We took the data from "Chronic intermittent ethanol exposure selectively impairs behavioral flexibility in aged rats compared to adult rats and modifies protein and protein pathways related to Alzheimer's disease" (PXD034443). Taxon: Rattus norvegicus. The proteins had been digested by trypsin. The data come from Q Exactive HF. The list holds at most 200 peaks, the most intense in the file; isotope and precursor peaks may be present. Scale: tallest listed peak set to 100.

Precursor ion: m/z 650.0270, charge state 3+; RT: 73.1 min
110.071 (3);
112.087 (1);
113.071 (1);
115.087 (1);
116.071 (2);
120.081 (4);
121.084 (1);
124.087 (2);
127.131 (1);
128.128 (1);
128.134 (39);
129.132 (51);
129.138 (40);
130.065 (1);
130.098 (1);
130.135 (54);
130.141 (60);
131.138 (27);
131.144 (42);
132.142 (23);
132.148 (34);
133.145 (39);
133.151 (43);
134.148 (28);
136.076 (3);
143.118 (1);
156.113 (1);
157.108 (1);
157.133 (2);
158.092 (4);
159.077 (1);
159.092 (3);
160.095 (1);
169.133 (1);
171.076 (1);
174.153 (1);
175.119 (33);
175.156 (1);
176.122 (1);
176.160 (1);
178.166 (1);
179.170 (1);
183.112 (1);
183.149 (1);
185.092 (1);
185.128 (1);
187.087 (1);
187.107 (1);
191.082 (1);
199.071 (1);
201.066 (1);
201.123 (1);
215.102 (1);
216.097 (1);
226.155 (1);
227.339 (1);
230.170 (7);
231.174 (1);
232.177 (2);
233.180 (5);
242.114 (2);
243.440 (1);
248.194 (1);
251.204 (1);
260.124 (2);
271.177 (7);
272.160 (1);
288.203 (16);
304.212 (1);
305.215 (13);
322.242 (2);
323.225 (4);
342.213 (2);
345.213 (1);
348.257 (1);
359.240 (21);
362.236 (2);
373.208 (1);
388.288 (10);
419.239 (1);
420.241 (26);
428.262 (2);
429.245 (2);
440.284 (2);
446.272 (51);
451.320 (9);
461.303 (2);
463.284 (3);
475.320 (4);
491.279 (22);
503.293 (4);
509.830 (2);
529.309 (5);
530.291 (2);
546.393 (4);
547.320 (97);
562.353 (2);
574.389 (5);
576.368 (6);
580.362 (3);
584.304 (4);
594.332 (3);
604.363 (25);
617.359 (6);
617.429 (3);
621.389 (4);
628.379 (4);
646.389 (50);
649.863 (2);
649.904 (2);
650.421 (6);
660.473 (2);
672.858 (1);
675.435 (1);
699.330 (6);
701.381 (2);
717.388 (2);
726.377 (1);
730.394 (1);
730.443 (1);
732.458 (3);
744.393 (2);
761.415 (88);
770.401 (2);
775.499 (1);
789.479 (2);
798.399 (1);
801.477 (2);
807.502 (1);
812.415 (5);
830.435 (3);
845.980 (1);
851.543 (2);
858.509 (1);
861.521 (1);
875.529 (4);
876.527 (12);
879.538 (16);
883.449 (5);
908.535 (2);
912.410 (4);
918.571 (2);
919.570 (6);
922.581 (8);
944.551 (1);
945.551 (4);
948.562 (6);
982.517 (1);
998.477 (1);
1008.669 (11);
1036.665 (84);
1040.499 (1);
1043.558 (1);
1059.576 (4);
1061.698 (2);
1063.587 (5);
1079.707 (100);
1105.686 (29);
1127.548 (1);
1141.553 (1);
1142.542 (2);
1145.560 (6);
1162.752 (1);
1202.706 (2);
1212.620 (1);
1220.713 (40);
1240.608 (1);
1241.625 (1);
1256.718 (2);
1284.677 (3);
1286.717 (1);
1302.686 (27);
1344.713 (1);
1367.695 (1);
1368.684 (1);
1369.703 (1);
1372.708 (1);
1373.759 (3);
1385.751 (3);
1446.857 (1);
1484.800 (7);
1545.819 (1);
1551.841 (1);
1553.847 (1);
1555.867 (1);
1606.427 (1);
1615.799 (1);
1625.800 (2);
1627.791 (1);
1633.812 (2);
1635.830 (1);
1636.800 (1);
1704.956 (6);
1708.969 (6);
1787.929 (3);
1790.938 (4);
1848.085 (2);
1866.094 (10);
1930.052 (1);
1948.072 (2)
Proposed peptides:
#1 (+304.21)-DALK(+304.21)C(+47.98)DVTSALR (prob. 0.90)
Modified residues: a TMTpro tag on the N-terminus, a TMTpro tag on K4 and trioxidation on C5
Mass error: -0.0 ppm
Explained intensity: 71%
Bonds covered: 11 of 11
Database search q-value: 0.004
From protein: Neurofilament heavy polypeptide (Nefh, P16884)
Position in protein: 257-268
Taxon: Rattus norvegicus
Neutral mass: 1947.059 Da
Stretches of unproven order: none
Ion assignments:
| m/z | ion |
|---|---|
| 547.32 | y5+ |
| 761.42 | y7+ |
| 1036.67 | b4+ |
| 130.14 | reporter |
| 130.14 | reporter |
| 446.27 | y4+ |
| 129.13 | reporter |
| 646.39 | y6+ |
| 133.15 | reporter |
| 131.14 | reporter |
| 129.14 | reporter |
| 128.13 | reporter |
| 133.15 | reporter |
| 132.15 | reporter |
| 175.12 | y1+ |
| 134.15 | reporter |
| 1302.69 | b6+ |
| 131.14 | reporter |
| 420.24 | b1+ |
| 604.36 | b3+ |
| 132.14 | reporter |
| 491.28 | b2+ |
| 359.24 | y3+ |
| 288.20 | y2+ |
| 305.22 | tag ion |
| 1008.67 | a4+ |
| 1484.80 | b8-H2O+ |
| 271.18 | y2-NH3+ |
| 699.33 | int K(+304.21)C(+47.98)D |
| 576.37 | a3+ |
| 812.42 | int LK(+304.21)C(+47.98)D |
| 529.31 | y5-H2O+ |
| 158.09 | y1-NH3+ |
| 912.41 | y8+ |
| 546.39 | int LK(+304.21) |
| 628.38 | y6-H2O+ |
| 584.30 | int K(+304.21)C(+47.98) |
| 617.43 | int ALK(+304.21) |
| 1284.68 | b6-H2O+ |
| 463.28 | a2+ |
| 594.33 | b5++ |
| 429.25 | y4-NH3+ |
| 342.21 | y3-NH3+ |
| 428.26 | y4-H2O+ |
| 242.11 | int TSA-H2O |
| 530.29 | y5-NH3+ |
| 260.12 | int TSA |
| 1948.07 | p+ |
| 744.39 | y7-NH3+ |
| 157.13 | int AL-CO |
| 509.83 | b4-H2O++ |
| 701.38 | b7++ |
| 176.12 | y1+ isotope |
| 185.13 | int AL |
| 798.40 | int K(+304.21)C(+47.98)DV |
| 672.86 | y9++ |
| 128.13 | reporter |
| 112.09 | imm(R-NH3) |
| 272.16 | int SAL |
| 157.11 | y1-H2O+ |
| 373.21 | int TSAL |
| 127.13 | reporter |
| 187.11 | int DV-CO |
| 201.12 | int VT |
| 215.10 | int DV |
| 183.11 | int VT-H2O |
| 1344.71 | y9+ |
| 159.08 | int SA |